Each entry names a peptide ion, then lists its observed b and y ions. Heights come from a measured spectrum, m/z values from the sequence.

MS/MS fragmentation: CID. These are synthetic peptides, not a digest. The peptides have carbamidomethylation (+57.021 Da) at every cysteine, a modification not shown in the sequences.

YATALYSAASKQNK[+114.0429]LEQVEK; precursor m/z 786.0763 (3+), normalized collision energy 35
918.976(100) (y15^2+), 837.444(46) (y14^2+), 758.410(44) (y12^2+),
1061.561(44) (y18^2+), 975.518(35) (y16^2+), 722.891(14) (y11^2+),
1011.037(14) (y17^2+), 1097.079(13) (y19^2+), 745.409(12) (y6),
520.277(9) (b5), 679.375(9) (y10^2+), 999.478(9) (b10),
632.325(8) (y5), 503.282(6) (y4), 793.928(6) (y13^2+),
927.473(6) (b16^2+), 1041.037(6) (b18^2+), 1105.558(6) (b19^2+),
683.340(5) (b6), 862.952(5) (b15^2+), 991.503(5) (b17^2+),
336.155(4) (b3), 551.299(4) (y8^2+), 628.320(4) (b12^2+),
987.547(4) (y7), 235.108(3) (b2), 276.155(3) (y2),
407.193(3) (b4), 494.277(3) (y7^2+), 770.372(3) (b7),
806.410(3) (b14^2+), 912.446(3) (b9), 1101.590(3) (y8),
375.224(2) (y3), 615.328(2) (y9^2+), 685.341(2) (b13^2+),
841.409(2) (b8), 1127.573(2) (b11), 373.208(1) (y6^2+),
1229.648(1) (y9), 1255.632(1) (b12), 1369.675(1) (b13)

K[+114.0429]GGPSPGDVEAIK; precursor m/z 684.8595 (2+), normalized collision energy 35
828.446(100) (y8), 1069.552(66) (y11), 1012.531(52) (y10),
541.273(46) (b5), 559.345(33) (y5), 810.374(26) (b8),
1222.606(25) (b12), 300.167(24) (b2), 357.188(23) (b3),
1126.574(18) (y12), 1109.522(17) (b11), 1038.485(14) (b10),
331.234(12) (y3), 460.277(12) (y4), 909.442(11) (b9),
915.478(10) (y9), 555.265(9) (b11^2+), 731.393(7) (y7),
638.326(6) (b6), 611.807(5) (b12^2+), 260.197(4) (y2),
454.241(4) (b4), 506.769(4) (y10^2+), 414.727(3) (y8^2+),
519.746(3) (b10^2+), 674.372(3) (y6), 455.225(2) (b9^2+),
535.280(2) (y11^2+), 695.347(2) (b7), 563.791(1) (y12^2+)

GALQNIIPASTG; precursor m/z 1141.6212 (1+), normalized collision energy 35
710.420(100) (b7), 1066.589(55) (b11), 965.541(33) (b10),
878.509(29) (b9), 432.209(17) (y5), 545.293(16) (y6),
597.336(11) (b6), 772.420(4) (y8), 1013.563(4) (y10),
658.377(3) (y7), 807.472(3) (b8), 900.479(3) (y9),
484.251(1) (b5)

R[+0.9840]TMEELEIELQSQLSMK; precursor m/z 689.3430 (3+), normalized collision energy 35
851.422(100) (b14^2+), 566.763(96) (b9^2+), 623.305(81) (b10^2+),
894.938(78) (b15^2+), 365.185(75) (y3), 606.328(71) (y5),
821.419(67) (y7), 1132.519(59) (b9), 478.269(55) (y4),
890.392(45) (b7), 934.503(41) (y8), 1003.477(39) (b8),
960.458(34) (b16^2+), 794.880(32) (b13^2+), 838.924(30) (y14^2+),
730.851(25) (b12^2+), 648.266(23) (b5), 278.153(22) (y2),
653.340(22) (y11^2+), 761.350(19) (b6), 588.818(17) (y10^2+),
445.700(16) (b7^2+), 467.755(16) (y8^2+), 502.242(15) (b8^2+),
532.276(13) (y9^2+), 954.968(11) (y16^2+), 411.213(10) (y7^2+),
1063.545(8) (y9), 390.181(7) (b3), 519.223(5) (b4),
693.360(5) (y6), 381.179(4) (b6^2+), 904.444(4) (y15^2+),
259.140(3) (b2), 1176.629(3) (y10), 1460.694(3) (b12),
195.594(2) (b3^2+), 260.115(2) (b4^2+), 324.637(2) (b5^2+),
347.184(2) (y6^2+), 709.882(2) (y12^2+), 774.403(2) (y13^2+),
1373.662(2) (b11), 1547.799(2) (y13)